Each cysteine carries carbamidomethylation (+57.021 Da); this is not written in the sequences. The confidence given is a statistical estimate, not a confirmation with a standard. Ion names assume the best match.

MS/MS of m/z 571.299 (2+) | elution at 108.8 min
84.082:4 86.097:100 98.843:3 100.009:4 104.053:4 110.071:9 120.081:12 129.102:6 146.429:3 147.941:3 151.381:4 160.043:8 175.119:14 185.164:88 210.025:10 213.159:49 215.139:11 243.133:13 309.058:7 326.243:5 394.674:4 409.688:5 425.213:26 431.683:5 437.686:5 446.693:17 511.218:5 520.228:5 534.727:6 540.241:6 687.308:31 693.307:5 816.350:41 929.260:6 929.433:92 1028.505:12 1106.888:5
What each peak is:
86.097	imm(L/I)
120.081	imm(F)
175.119	y1
185.164	a2
213.159	b2
215.139	internal LE-CO
243.133	internal LE
326.243	b3
425.213	y3
540.241	y4
687.308	y5
816.350	y6
929.433	y7
1028.505	y8
Candidates: {"IVLEFDSYR": "99%"}
Modified residues: none | Chemical formula: C53H80N12O16 | Explained intensity: 79% | Backbone bonds with an ion: 7 of 8 | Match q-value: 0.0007 | Neutral mass: 1140.583 Da | Order taken from the database: S7-Y8

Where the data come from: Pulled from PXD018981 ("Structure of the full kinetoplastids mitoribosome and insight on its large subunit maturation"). The study's record names Leishmania tarentolae and Trypanosoma cruzi cruzi. Protease used: trypsin. The peptides were measured on Q Exactive.